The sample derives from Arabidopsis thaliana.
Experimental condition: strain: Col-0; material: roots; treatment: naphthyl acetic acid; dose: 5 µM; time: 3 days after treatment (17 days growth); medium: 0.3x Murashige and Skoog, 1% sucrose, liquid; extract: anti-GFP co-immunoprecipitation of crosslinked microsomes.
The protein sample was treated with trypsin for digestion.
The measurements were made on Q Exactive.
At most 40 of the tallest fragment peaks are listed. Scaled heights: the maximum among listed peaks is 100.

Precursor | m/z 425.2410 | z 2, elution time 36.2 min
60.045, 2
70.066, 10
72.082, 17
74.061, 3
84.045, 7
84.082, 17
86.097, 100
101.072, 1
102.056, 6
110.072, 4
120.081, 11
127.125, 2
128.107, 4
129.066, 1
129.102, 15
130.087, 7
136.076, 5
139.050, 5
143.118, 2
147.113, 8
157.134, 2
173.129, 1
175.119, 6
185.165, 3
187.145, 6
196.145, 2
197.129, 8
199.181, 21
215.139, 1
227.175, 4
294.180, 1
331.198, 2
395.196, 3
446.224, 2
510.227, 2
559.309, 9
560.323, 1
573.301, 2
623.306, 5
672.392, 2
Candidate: LLLDTM[Oxidation]K [0.95]
Modifications: oxidation on M6 | Theoretical neutral mass: 848.4677 Da | Cleavages seen: 4 of 6
Assigned peaks:
60.045, 2 [?]
70.066, 10 [?]
72.082, 17 [?]
74.061, 3 [T immonium]
84.045, 7 [?]
84.082, 17 [K-NH3 immonium]
86.097, 100 [L/I immonium]
101.072, 1 [?]
102.056, 6 [?]
110.072, 4 [?]
120.081, 11 [?]
127.125, 2 [?]
128.107, 4 [?]
129.066, 1 [?]
129.102, 15 [y1-H2O]
130.087, 7 [y1-NH3]
136.076, 5 [?]
139.050, 5 [?]
143.118, 2 [?]
147.113, 8 [y1]
157.134, 2 [?]
173.129, 1 [?]
175.119, 6 [?]
185.165, 3 [?]
187.145, 6 [?]
196.145, 2 [?]
197.129, 8 [?]
199.181, 21 [a2]
215.139, 1 [?]
227.175, 4 [b2]
294.180, 1 [?]
331.198, 2 [y3-CH4SO]
395.196, 3 [y3]
446.224, 2 [y4-CH4SO]
510.227, 2 [y4]
559.309, 9 [y5-CH4SO]
560.323, 1 [?]
573.301, 2 [?]
623.306, 5 [y5]
672.392, 2 [y6-CH4SO]